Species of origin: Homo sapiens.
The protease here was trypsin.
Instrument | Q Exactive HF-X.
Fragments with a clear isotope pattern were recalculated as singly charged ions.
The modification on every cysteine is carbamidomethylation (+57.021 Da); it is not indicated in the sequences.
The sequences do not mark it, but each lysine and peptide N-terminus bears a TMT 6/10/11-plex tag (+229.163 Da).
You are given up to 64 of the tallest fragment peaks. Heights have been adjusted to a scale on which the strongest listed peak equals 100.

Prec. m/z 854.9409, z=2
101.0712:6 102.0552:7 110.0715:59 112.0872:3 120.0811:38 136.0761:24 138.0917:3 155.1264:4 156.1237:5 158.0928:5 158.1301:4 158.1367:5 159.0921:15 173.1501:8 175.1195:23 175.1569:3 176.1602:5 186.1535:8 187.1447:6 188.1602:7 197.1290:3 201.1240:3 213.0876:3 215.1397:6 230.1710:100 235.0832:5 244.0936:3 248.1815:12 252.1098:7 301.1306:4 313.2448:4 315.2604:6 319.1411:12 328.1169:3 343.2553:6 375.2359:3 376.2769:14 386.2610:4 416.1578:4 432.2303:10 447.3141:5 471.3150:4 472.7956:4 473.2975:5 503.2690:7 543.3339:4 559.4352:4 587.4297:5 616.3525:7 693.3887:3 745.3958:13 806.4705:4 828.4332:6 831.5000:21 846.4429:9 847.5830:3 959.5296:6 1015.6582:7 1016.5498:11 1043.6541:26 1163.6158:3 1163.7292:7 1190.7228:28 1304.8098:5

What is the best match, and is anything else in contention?
1. SDALETLGFLNHY	almost certain, 99%

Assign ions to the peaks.
102.0552 imm(E); 110.0715 imm(H); 120.0811 imm(F); 136.0761 imm(Y); 230.1710 cleaved tag; 301.1306 y2-18; 319.1411 y2; 416.1578 y3-17; 432.2303 b2; 503.2690 b3; 616.3525 b4; 745.3958 b5; 828.4332 b6-18; 846.4429 b6; 959.5296 b7; 1016.5498 b8; 1163.6158 b9